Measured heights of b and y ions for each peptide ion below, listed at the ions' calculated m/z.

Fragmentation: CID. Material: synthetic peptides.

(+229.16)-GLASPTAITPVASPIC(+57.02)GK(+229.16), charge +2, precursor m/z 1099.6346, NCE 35
376.276	2	y1
400.276	13	b2
433.297	8	y2
471.313	19	b3
558.345	41	b4
593.328	20	y3
706.412	1	y4
756.445	14	b6
803.465	49	y5
820.966	1	y14²⁺
827.482	46	b7
890.497	28	y6
940.567	68	b8
961.534	29	y7
1041.614	67	b9
1060.602	5	y8
1157.655	100	y9
1237.735	18	b11
1258.703	69	y10
1308.772	15	b12
1371.787	17	y11
1395.804	18	b13
1442.824	8	y12
1543.872	2	y13
1605.941	4	b15
1640.924	31	y14
1727.956	7	y15
1765.972	2	b16
1798.993	5	y16

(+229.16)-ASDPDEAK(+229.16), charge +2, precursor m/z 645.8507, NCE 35
301.207	4	b1
376.276	10	y1
388.239	4	b2
394.721	1	y5²⁺
447.313	12	y2
503.266	100	b3
576.355	24	y3
600.319	6	b4
691.382	2	y4
715.346	16	b5
788.435	93	y5
844.389	8	b6
903.462	3	y6
915.426	4	b7
990.494	5	y7

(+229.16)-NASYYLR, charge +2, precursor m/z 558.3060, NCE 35
175.119	19	y1
288.203	2	y2
344.213	19	b1
415.250	12	b2
451.266	5	y3
502.282	16	b3
614.330	6	y4
665.346	65	b4
701.362	19	y5
772.399	26	y6
828.409	100	b5
941.493	49	b6

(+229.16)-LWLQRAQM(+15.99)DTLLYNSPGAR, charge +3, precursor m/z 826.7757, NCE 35
343.254	17	b1
601.305	17	y6
694.371	67	b9²⁺
764.369	50	y7
770.476	17	b4
801.437	17	b11²⁺
857.979	17	b12²⁺
877.453	33	y8
990.537	17	y9
996.532	17	b14²⁺
1040.048	17	b15²⁺
1068.536	50	y18²⁺
1091.584	100	y10

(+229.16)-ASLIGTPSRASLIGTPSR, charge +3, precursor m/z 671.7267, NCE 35
230.629	17	y4²⁺
301.207	10	b1
359.204	13	y3
388.239	20	b2
460.251	7	y4
501.323	43	b3
517.273	37	y5
529.309	3	y10²⁺
556.835	53	b9²⁺
572.825	7	y11²⁺
592.353	10	b10²⁺
614.407	53	b4
621.352	20	y12²⁺
630.357	37	y6
635.869	43	b11²⁺
692.411	27	b12²⁺
700.386	33	y14²⁺
743.441	13	y7
748.954	47	b13²⁺
756.928	33	y15²⁺
772.477	60	b6
777.464	40	b14²⁺
813.470	43	y16²⁺
827.988	100	b15²⁺
830.473	23	y8
856.986	67	y17²⁺
869.529	3	b7
876.514	7	b16²⁺
901.510	40	y9
920.031	60	b17²⁺
956.561	7	b8

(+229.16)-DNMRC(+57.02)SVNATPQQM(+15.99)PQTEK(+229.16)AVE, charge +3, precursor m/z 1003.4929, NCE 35
345.197	7	b1
373.694	1	b4²⁺
453.710	1	b5²⁺
459.240	2	b2
497.226	2	b6²⁺
546.760	3	b7²⁺
565.816	9	y8²⁺
590.281	6	b3
603.781	11	b8²⁺
639.300	17	b9²⁺
675.424	20	y4
689.824	38	b10²⁺
703.363	2	y10²⁺
738.350	3	b11²⁺
746.382	4	b4
767.393	1	y11²⁺
802.380	24	b12²⁺
804.466	7	y5
815.919	46	y12²⁺
866.409	73	b13²⁺
901.961	3	y14²⁺
905.514	16	y6
906.412	6	b5
939.927	56	b14²⁺
958.983	5	y15²⁺
988.453	5	b15²⁺
993.444	2	b6
1033.573	4	y7
1052.482	5	b16²⁺
1092.513	9	b7
1103.006	2	b17²⁺
1130.625	100	y8
1132.048	41	y18²⁺
1167.527	10	b18²⁺
1206.556	7	b8
1210.099	1	y19²⁺
1275.619	2	y20²⁺
1277.661	21	y9
1332.641	16	y21²⁺
1378.641	48	b10
1381.675	2	b20²⁺
1405.719	3	y10
1603.752	5	b12
1630.831	11	y12
1731.878	4	y13
1878.846	2	b14

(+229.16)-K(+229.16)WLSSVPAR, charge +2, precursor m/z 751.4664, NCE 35
343.209	10	y3
442.277	4	y4
487.315	4	b4²⁺
529.309	5	y5
530.831	15	b5²⁺
580.366	24	b6²⁺
587.428	100	b1
616.341	10	y6
628.892	3	b7²⁺
664.411	10	b8²⁺
729.425	25	y7
773.507	8	b2
886.591	8	b3
915.505	25	y8
973.624	5	b4
1060.656	10	b5
1159.724	22	b6
1327.814	17	b8

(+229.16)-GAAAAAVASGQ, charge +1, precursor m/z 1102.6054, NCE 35
358.229	6	b2
429.266	14	b3
500.303	29	b4
571.340	50	b5
642.377	82	b6
741.446	100	b7
812.483	76	b8
899.515	44	b9
956.536	22	b10

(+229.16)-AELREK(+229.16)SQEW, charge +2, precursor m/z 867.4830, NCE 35
301.207	2	b1
430.250	7	b2
543.334	3	b3
549.230	2	y4
593.371	7	b6²⁺
636.887	5	b7²⁺
652.862	33	y8²⁺
699.435	3	b4
700.917	23	b8²⁺
717.383	5	y9²⁺
765.438	100	b9²⁺
828.478	11	b5
906.488	11	y5
1035.531	5	y6
1185.736	1	b6
1191.632	3	y7
1272.768	1	b7
1304.716	9	y8
1433.759	1	y9

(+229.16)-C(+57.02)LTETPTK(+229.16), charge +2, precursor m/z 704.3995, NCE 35
376.276	25	y1
390.201	50	b1
477.323	6	y2
503.285	29	b2
574.376	100	y3
604.333	29	b3
675.424	65	y4
733.375	65	b4
804.466	23	y5
834.423	61	b5
905.514	50	y6
931.476	2	b6
1018.598	32	y7
1032.523	9	b7

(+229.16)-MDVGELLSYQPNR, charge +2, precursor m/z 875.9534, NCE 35
361.211	14	b1
386.215	14	y3
476.238	100	b2
514.273	7	y4
575.306	21	b3
632.328	9	b4
677.337	11	y5
761.370	58	b5
764.369	28	y6
987.538	28	b7
990.537	32	y8
1074.570	11	b8
1119.579	6	y9
1176.601	43	y10
1237.634	6	b9
1275.669	75	y11
1365.692	31	b10
1390.696	26	y12
1576.788	7	b12

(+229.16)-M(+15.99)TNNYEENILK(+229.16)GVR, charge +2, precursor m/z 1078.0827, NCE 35
331.209	9	y3
377.206	9	b1
592.296	6	b3
643.885	6	y9²⁺
688.467	24	y4
706.339	9	b4
725.417	3	y10²⁺
782.438	9	y11²⁺
801.551	29	y5
839.460	18	y12²⁺
869.402	12	b5
889.984	32	y13²⁺
912.982	9	b11²⁺
914.635	12	y6
941.493	3	b12²⁺
991.027	32	b13²⁺
998.445	38	b6
1028.678	100	y7
1127.488	32	b7
1157.720	62	y8
1241.531	9	b8
1286.763	29	y9
1354.615	12	b9
1449.826	26	y10
1467.699	9	b10
1563.869	18	y11
1677.912	18	y12
1778.960	35	y13
1824.957	12	b11
1981.047	24	b13

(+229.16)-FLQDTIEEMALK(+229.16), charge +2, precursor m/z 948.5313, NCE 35
376.276	33	y1
377.239	21	b1
489.360	20	y2
490.323	31	b2
560.397	19	y3
618.381	23	b3
691.437	27	y4
703.874	1	y10²⁺
733.408	100	b4
760.416	5	y11²⁺
820.480	27	y5
834.456	33	b5
1062.607	19	y7
1076.583	28	b7
1163.654	79	y8
1205.625	30	b8
1278.681	27	y9
1336.666	17	b9
1406.740	18	y10
1407.703	38	b10
1519.824	23	y11
1520.787	30	b11

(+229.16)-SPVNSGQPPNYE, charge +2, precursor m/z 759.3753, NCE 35
513.323	2	b3
522.219	1	y4
619.272	93	y5
627.366	2	b4
714.398	2	b5
771.420	1	b6
891.384	1	y8
899.478	100	b7
1005.427	2	y9
1207.627	1	b10